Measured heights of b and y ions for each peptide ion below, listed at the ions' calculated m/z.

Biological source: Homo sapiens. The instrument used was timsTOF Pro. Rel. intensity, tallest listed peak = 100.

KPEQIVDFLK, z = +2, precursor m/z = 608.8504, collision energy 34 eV
Masse 621.361, Int. 100 (y5)
Masse 407.265, Int. 90 (y3)
Masse 596.340, Int. 56 (b5)
Masse 1088.599, Int. 55 (y9)
Masse 862.503, Int. 45 (y7)
Masse 734.445, Int. 38 (y6)
Masse 810.436, Int. 38 (b7)
Masse 1070.588, Int. 34 (b9)
Masse 957.504, Int. 32 (b8)
Masse 483.256, Int. 30 (b4)
Masse 991.546, Int. 11 (y8)

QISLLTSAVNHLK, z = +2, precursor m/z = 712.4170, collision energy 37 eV
Masse 1182.684, Int. 100 (y11)
Masse 869.484, Int. 85 (y8)
Masse 768.436, Int. 65 (y7)
Masse 610.367, Int. 60 (y5)
Masse 397.256, Int. 59 (y3)
Masse 511.299, Int. 58 (y4)
Masse 982.568, Int. 57 (y9)
Masse 681.404, Int. 51 (y6)
Masse 442.266, Int. 38 (b4)
Masse 814.467, Int. 30 (b8)
Masse 743.430, Int. 21 (b7)

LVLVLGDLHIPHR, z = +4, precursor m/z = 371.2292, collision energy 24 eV
Masse 409.231, Int. 100 (y3)
Masse 529.299, Int. 44 (y9++)
Masse 659.374, Int. 35 (y5)
Masse 330.190, Int. 26 (y5++)
Masse 472.757, Int. 24 (y8++)
Masse 312.178, Int. 21 (y2)
Masse 213.160, Int. 19 (b2)
Masse 944.506, Int. 17 (y8)
Masse 578.833, Int. 13 (y10++)
Masse 522.315, Int. 10 (y4)
Masse 326.244, Int. 5 (b3)
Masse 772.458, Int. 5 (y6)
Masse 1057.590, Int. 5 (y9)

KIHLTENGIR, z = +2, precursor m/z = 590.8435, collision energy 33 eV
Masse 689.358, Int. 100 (y6)
Masse 939.501, Int. 75 (y8)
Masse 588.310, Int. 69 (y5)
Masse 379.245, Int. 64 (b3)
Masse 802.442, Int. 49 (y7)
Masse 459.267, Int. 32 (y4)
Masse 492.329, Int. 28 (b4)
Masse 1052.585, Int. 19 (y9)

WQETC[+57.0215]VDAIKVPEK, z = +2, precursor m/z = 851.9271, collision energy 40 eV
Masse 373.208, Int. 100 (y3)
Masse 315.145, Int. 44 (b2)
Masse 444.188, Int. 41 (b3)
Masse 1158.619, Int. 36 (y10)
Masse 919.361, Int. 34 (b7)
Masse 1388.709, Int. 32 (y12)
Masse 276.155, Int. 28 (y2)
Masse 804.334, Int. 27 (b6)
Masse 713.456, Int. 26 (y6)
Masse 545.235, Int. 24 (b4)
Masse 705.266, Int. 24 (b5)
Masse 784.493, Int. 24 (y7)
Masse 899.520, Int. 23 (y8)
Masse 472.277, Int. 20 (y4)
Masse 998.588, Int. 16 (y9)
Masse 1259.666, Int. 14 (y11)
Masse 600.372, Int. 12 (y5)
Masse 1103.483, Int. 12 (b9)
Masse 1330.646, Int. 12 (b11)
Masse 1231.578, Int. 8 (b10)
Masse 990.399, Int. 6 (b8)

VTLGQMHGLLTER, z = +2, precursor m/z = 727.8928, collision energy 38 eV
Masse 688.399, Int. 100 (y6)
Masse 518.293, Int. 89 (y4)
Masse 825.458, Int. 89 (y7)
Masse 499.287, Int. 61 (b5)
Masse 956.498, Int. 60 (y8)
Masse 405.209, Int. 54 (y3)
Masse 201.123, Int. 50 (b2)
Masse 937.492, Int. 41 (b9)
Masse 630.328, Int. 38 (b6)
Masse 371.229, Int. 36 (b4)
Masse 1254.662, Int. 35 (y11)
Masse 824.408, Int. 32 (b8)
Masse 1355.710, Int. 32 (y12)
Masse 767.387, Int. 32 (b7)
Masse 1151.624, Int. 28 (b11)
Masse 631.377, Int. 27 (y5)
Masse 1050.576, Int. 22 (b10)
Masse 1084.557, Int. 21 (y9)
Masse 1141.578, Int. 21 (y10)
Masse 304.162, Int. 16 (y2)
Masse 314.207, Int. 6 (b3)

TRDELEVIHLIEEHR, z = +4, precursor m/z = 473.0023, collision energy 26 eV
Masse 502.226, Int. 100 (b4)
Masse 467.249, Int. 55 (y7++)
Masse 683.347, Int. 52 (y5)
Masse 744.352, Int. 50 (b6)
Masse 570.263, Int. 48 (y4)
Masse 796.431, Int. 45 (y6)
Masse 615.310, Int. 42 (b5)
Masse 373.183, Int. 34 (b3)
Masse 637.846, Int. 32 (y10++)
Masse 312.178, Int. 25 (y2)
Masse 441.220, Int. 24 (y3)
Masse 523.791, Int. 24 (y8++)
Masse 843.421, Int. 16 (b7)
Masse 372.680, Int. 15 (b6++)
Masse 660.370, Int. 13 (b11++)
Masse 933.490, Int. 13 (y7)
Masse 724.891, Int. 12 (b12++)
Masse 573.325, Int. 10 (y9++)
Masse 342.177, Int. 10 (y5++)
Masse 694.388, Int. 10 (y11++)
Masse 547.285, Int. 7 (b9++)
Masse 603.828, Int. 7 (b10++)
Masse 816.423, Int. 6 (y13++)
Masse 251.616, Int. 6 (b4++)
Masse 956.505, Int. 6 (b8)
Masse 478.756, Int. 5 (b8++)
Masse 398.719, Int. 5 (y6++)
Masse 221.114, Int. 4 (y3++)
Masse 258.156, Int. 4 (b2)
Masse 1046.574, Int. 4 (y8)
Masse 422.214, Int. 3 (b7++)

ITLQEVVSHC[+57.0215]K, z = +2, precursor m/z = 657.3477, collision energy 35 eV
Masse 307.143, Int. 100 (y2)
Masse 630.303, Int. 81 (y5)
Masse 1167.583, Int. 79 (b10)
Masse 531.234, Int. 70 (y4)
Masse 858.414, Int. 68 (y7)
Masse 444.202, Int. 48 (y3)
Masse 1099.556, Int. 38 (y9)
Masse 729.371, Int. 16 (y6)
Masse 1007.552, Int. 16 (b9)

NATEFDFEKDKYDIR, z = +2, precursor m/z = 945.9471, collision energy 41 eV
Masse 694.388, Int. 100 (y5)
Masse 566.293, Int. 91 (y4)
Masse 678.273, Int. 81 (b6)
Masse 1213.621, Int. 78 (y9)
Masse 288.203, Int. 73 (y2)
Masse 825.341, Int. 62 (b7)
Masse 809.415, Int. 38 (y6)

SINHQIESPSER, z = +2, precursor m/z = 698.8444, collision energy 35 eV
Masse 575.278, Int. 100 (y5)
Masse 704.321, Int. 95 (y6)
Masse 452.225, Int. 77 (b4)
Masse 488.246, Int. 77 (y4)
Masse 945.464, Int. 65 (y8)
Masse 693.368, Int. 36 (b6)
Masse 580.284, Int. 17 (b5)
Masse 817.405, Int. 17 (y7)

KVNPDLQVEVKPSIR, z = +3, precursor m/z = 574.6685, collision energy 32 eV
Masse 472.288, Int. 100 (y4)
Masse 512.277, Int. 67 (b9++)
Masse 342.214, Int. 56 (b3)
Masse 927.562, Int. 55 (y8)
Masse 528.314, Int. 53 (y9++)
Masse 828.494, Int. 52 (y7)
Masse 690.896, Int. 49 (y12++)
Masse 667.377, Int. 46 (b6)
Masse 699.451, Int. 44 (y6)
Masse 375.235, Int. 43 (y3)
Masse 554.293, Int. 40 (b5)
Masse 747.917, Int. 36 (y13++)
Masse 795.436, Int. 36 (b7)
Masse 584.856, Int. 31 (y10++)
Masse 797.452, Int. 29 (y14++)
Masse 1283.732, Int. 24 (y11)
Masse 600.383, Int. 20 (y5)
Masse 447.756, Int. 19 (b8++)
Masse 1023.547, Int. 17 (b9)
Masse 894.504, Int. 9 (b8)
Masse 642.370, Int. 8 (y11++)

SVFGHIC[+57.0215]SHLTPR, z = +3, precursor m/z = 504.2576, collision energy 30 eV
Masse 589.298, Int. 100 (y10++)
Masse 662.833, Int. 58 (y11++)
Masse 870.425, Int. 58 (y7)
Masse 710.394, Int. 51 (y6)
Masse 243.655, Int. 44 (y4++)
Masse 435.716, Int. 43 (y7++)
Masse 486.303, Int. 42 (y4)
Masse 492.258, Int. 40 (y8++)
Masse 312.185, Int. 39 (y5++)
Masse 528.257, Int. 38 (b5)
Masse 560.788, Int. 38 (y9++)
Masse 272.172, Int. 36 (y2)
Masse 983.509, Int. 34 (y8)
Masse 373.219, Int. 32 (y3)
Masse 513.235, Int. 25 (b9++)
Masse 1177.589, Int. 25 (y10)
Masse 355.701, Int. 25 (y6++)
Masse 620.301, Int. 17 (b11++)
Masse 641.341, Int. 17 (b6)
Masse 888.403, Int. 15 (b8)
Masse 391.198, Int. 12 (b4)
Masse 1025.462, Int. 12 (b9)
Masse 712.367, Int. 11 (y12++)
Masse 623.362, Int. 10 (y5)
Masse 801.371, Int. 10 (b7)

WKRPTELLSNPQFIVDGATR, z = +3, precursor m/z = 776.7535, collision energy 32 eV
Masse 552.296, Int. 100 (y10++)
Masse 731.405, Int. 68 (y7)
Masse 512.801, Int. 57 (b8++)
Masse 669.383, Int. 51 (b5)
Masse 799.428, Int. 51 (b13++)
Masse 725.894, Int. 50 (b12++)
Masse 556.317, Int. 49 (b9++)
Masse 1006.532, Int. 47 (y9)
Masse 519.252, Int. 46 (y5)
Masse 456.259, Int. 42 (b7++)
Masse 929.489, Int. 41 (y17++)
Masse 652.833, Int. 40 (y12++)
Masse 613.338, Int. 39 (b10++)
Masse 1111.626, Int. 39 (b9)
Masse 1024.594, Int. 38 (b8)
Masse 905.504, Int. 37 (b15++)
Masse 609.317, Int. 36 (y11++)
Masse 618.321, Int. 35 (y6)
Masse 315.182, Int. 34 (b2)
Masse 878.473, Int. 34 (y8)
Masse 709.375, Int. 30 (y13++)
Masse 798.426, Int. 30 (b6)
Masse 276.167, Int. 28 (y2)
Masse 855.970, Int. 26 (b14++)
Masse 911.510, Int. 22 (b7)
Masse 1225.669, Int. 19 (b10)
Masse 404.225, Int. 19 (y4)
Masse 661.864, Int. 19 (b11++)
Masse 1007.539, Int. 17 (y18++)
Masse 963.018, Int. 9 (b16++)
Masse 1304.659, Int. 9 (y12)
Masse 1103.584, Int. 8 (y10)
Masse 1217.627, Int. 8 (y11)